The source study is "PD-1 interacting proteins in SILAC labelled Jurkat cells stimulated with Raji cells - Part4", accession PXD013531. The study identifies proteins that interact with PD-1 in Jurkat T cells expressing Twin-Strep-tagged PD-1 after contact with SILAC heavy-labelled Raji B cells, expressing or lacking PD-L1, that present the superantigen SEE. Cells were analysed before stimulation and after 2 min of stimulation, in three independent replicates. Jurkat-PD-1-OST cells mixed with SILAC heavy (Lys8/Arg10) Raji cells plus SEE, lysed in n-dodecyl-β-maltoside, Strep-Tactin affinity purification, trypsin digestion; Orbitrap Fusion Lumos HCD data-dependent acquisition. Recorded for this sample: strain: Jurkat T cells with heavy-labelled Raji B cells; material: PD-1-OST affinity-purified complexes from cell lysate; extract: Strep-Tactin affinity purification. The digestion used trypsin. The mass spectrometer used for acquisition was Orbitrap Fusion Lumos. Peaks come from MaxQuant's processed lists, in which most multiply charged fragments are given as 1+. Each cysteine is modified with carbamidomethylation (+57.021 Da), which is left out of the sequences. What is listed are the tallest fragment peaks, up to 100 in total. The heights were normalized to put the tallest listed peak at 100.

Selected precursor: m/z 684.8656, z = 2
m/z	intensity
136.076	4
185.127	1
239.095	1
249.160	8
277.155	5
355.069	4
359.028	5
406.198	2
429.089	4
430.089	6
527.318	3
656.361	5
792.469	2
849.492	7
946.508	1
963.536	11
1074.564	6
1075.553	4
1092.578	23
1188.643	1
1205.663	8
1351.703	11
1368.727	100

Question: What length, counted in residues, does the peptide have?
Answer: It has 11 residues.

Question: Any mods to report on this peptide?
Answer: Yes, the peptide is modified: a heavy SILAC label on K6 and a heavy SILAC label on R11.

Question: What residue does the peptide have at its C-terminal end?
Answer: The residue is arginine (R).

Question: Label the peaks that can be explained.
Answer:
mz,ion
185.127,y1 +R(+10.01)
527.318,y4 +TLQ
656.361,y5 +E
792.469,y6 +K(+8.01)
849.492,y7 +G
963.536,y8 +N
1092.578,y9 +E
1205.663,y10 +L
277.155,b2 +YL
406.198,b3 +E
946.508,y8-17
1074.564,y9-18
1075.553,y9-17
1188.643,y10-17
249.160,a2
1368.727,prec
136.076,immonium Y

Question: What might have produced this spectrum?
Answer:
1) YLENGK(+8.01)ETLQR(+10.01) - confident

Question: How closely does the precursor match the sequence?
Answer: The error is +0.2 ppm, given a calculated m/z of 684.8655.

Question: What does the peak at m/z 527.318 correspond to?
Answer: m/z 527.318, ion y4, the last 4 residues (TLQR), charge 1+.